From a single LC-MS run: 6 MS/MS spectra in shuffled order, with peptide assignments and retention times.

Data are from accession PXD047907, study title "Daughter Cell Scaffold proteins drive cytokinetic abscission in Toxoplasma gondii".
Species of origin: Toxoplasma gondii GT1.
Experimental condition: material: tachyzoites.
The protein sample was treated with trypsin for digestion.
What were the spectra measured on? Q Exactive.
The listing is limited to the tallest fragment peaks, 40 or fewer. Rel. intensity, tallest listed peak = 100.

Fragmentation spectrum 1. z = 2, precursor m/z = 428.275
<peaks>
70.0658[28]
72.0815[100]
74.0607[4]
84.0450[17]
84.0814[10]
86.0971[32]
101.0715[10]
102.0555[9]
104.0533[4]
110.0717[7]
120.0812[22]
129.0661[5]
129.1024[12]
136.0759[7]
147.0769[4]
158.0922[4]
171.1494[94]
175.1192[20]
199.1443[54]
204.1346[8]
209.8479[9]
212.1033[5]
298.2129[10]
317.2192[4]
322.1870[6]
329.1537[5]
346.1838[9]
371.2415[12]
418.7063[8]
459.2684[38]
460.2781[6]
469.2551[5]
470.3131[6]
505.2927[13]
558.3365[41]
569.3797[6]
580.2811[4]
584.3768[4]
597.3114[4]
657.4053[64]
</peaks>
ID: VVVVLNGR
Conf.: very high
Ion assignments:
- immonium V, 72.08
- a(2), 171.15
- y(6), 657.41
- b(2), 199.14
- y(5), 558.34
- y(4), 459.27
- immonium L/I, 86.10
- y(1), 175.12
- b(3), 298.21
- y(3), 346.18
- y(3)-NH3, 329.15
- y(1)-NH3, 158.09
RT (min): 25.1

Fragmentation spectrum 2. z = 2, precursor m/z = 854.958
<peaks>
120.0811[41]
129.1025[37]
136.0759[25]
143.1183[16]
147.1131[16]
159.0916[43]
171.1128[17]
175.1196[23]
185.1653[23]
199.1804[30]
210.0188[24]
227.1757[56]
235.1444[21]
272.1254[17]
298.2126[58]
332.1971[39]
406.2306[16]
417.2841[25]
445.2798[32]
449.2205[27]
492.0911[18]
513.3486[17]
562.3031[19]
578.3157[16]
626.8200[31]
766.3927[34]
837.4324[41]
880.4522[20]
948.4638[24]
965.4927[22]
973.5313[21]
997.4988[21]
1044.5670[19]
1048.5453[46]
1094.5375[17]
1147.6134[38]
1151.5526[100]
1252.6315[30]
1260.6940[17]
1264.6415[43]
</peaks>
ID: ILAFLGEQASTTATASK
Conf.: very high
Ion assignments:
- y(12), 1151.55
- b(3), 298.21
- b(2), 227.18
- y(13), 1264.64
- immonium F, 120.08
- y(9), 837.43
- LAF internal, 332.20
- y(1)-H2O, 129.10
- y(8), 766.39
- b(4), 445.28
- a(2), 199.18
- a(4), 417.28
- y(10)-NH3, 948.46
- y(10), 965.49
- y(11), 1094.54
- LG internal, 171.11
- y(6), 578.32
- y(1), 147.11
- LG-CO internal, 143.12
- y(4), 406.23
RT (min): 38.9

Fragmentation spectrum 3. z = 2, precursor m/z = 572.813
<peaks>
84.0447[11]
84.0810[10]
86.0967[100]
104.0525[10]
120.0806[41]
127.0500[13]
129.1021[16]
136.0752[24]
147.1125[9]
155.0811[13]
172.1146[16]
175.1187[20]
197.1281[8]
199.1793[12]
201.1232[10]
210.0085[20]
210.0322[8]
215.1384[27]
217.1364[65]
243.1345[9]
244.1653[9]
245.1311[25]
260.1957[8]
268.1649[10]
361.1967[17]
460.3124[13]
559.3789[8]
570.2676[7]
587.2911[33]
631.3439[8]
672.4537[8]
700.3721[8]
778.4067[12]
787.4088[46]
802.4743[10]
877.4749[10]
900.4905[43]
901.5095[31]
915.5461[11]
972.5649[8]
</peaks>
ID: MIISLPEWR
Conf.: very high
Ion assignments:
- immonium L/I, 86.10
- a(2), 217.14
- y(6), 787.41
- y(7), 900.49
- y(4), 587.29
- b(2), 245.13
- y(1), 175.12
- y(2), 361.20
- immonium E-H2O, 84.04
- immonium M, 104.05
- IS internal, 201.12
- y(5), 700.37
- y(4)-NH3, 570.27
RT (min): 44.0

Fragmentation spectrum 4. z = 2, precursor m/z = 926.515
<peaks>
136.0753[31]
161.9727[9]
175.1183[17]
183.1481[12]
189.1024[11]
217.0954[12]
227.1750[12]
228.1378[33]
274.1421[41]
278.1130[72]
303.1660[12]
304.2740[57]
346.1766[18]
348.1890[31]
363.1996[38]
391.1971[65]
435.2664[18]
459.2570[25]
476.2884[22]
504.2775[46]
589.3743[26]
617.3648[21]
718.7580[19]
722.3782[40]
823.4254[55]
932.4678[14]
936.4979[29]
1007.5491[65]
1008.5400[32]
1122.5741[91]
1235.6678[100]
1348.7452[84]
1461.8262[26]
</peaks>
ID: GGYLILLDALTGTELFR
Conf.: very high
Ion assignments:
- y(11), 1235.67
- y(10), 1122.57
- y(12), 1348.75
- b(3), 278.11
- y(9), 1007.55
- b(4), 391.20
- y(7), 823.43
- b(5), 504.28
- y(6), 722.38
- a(4), 363.20
- immonium Y, 136.08
- y(8), 936.50
- y(13), 1461.83
- a(5), 476.29
- b(6), 617.36
- y(3), 435.27
- y(1), 175.12
- LI internal, 227.18
RT (min): 65.0

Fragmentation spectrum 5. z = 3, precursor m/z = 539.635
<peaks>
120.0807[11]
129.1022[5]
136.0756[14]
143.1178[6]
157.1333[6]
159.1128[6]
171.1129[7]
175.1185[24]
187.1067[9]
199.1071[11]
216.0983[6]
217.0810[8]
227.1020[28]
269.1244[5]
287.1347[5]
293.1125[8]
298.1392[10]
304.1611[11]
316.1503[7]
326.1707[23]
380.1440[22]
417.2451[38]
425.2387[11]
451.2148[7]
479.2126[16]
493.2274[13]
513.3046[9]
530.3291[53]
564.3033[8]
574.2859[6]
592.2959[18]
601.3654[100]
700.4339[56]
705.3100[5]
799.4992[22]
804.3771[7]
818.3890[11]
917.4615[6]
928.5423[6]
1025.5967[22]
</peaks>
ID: VSEYIPEVVALIER
Conf.: very high
Ion assignments:
- y(5), 601.37
- y(6), 700.43
- y(4), 530.33
- y(3), 417.25
- PE internal, 227.10
- y(1), 175.12
- PEV internal, 326.17
- y(9), 1025.60
- y(7), 799.50
- SEY internal, 380.14
- b(5), 592.30
- b(4), 479.21
- immonium Y, 136.08
- SEYI internal, 493.23
- y(2), 304.16
- b(7), 818.39
- PE-CO internal, 199.11
- PEVV internal, 425.24
- b(3)-H2O, 298.14
- y(9)^2+, 513.30
- b(2), 187.11
- a(5), 564.30
- SE internal, 217.08
- EY internal, 293.11
- b(3), 316.15
- VA internal, 171.11
- a(4), 451.21
- a(2), 159.11
- y(8), 928.54
- b(5)-H2O, 574.29
- b(8), 917.46
- VA-CO internal, 143.12
- y(2)-NH3, 287.13
RT (min): 52.7

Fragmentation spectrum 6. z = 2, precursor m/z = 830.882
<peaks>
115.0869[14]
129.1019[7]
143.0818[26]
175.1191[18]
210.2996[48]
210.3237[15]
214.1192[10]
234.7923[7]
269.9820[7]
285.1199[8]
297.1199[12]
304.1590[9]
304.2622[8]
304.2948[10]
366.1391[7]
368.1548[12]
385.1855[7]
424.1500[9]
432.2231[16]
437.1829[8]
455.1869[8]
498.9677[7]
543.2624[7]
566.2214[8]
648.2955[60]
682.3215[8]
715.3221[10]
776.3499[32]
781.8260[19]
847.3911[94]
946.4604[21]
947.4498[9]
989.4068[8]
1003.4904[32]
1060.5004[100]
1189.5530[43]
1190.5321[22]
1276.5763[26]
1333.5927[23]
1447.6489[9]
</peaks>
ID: AAANGSEGGVAQSEQER
Conf.: very high
Ion assignments:
- y(10), 1060.50
- y(7), 847.39
- y(5), 648.30
- y(11), 1189.55
- y(9), 1003.49
- y(6), 776.35
- b(2), 143.08
- y(12), 1276.58
- y(13), 1333.59
- y(8), 946.46
- y(1), 175.12
- y(3), 432.22
- a(2), 115.09
- b(5)-NH3, 368.15
- b(3), 214.12
- y(14)-H2O^2+, 715.32
- y(14), 1447.65
- y(2), 304.16
- b(6)-NH3, 455.19
- y(4)-H2O, 543.26
- b(5), 385.19
RT (min): 14.8